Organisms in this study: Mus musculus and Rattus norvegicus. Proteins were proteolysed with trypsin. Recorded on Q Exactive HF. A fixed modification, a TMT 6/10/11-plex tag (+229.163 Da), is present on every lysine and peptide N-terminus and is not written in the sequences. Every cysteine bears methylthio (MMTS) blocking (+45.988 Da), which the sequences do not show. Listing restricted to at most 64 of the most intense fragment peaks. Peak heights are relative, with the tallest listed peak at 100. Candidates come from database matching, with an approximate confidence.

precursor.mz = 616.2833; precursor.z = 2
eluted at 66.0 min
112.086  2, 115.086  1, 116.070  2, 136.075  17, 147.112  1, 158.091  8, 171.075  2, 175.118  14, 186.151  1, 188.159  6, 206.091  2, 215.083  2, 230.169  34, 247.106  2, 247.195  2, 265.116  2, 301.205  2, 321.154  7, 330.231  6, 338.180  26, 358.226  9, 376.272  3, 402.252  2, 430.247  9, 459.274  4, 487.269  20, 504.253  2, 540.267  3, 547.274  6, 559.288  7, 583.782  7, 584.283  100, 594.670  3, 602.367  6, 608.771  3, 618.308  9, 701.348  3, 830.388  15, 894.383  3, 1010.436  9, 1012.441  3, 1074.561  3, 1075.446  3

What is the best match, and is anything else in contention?
QEMM(ox)EYR [0.90]; QEM(ox)MEYR [0.05]

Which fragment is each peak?
112.086: Imm-R-NH3
136.075: Imm-Y
158.091: y(1)-NH3
175.118: y(1)
230.169: tag ion
321.154: y(2)-NH3
330.231: a(1)
338.180: y(2)
358.226: b(1)
459.274: a(2)
487.269: b(2)
584.283: precursor-CH4SO++
618.308: b(3)
701.348: b(4)-CH4SO
830.388: b(5)-CH4SO
894.383: b(5)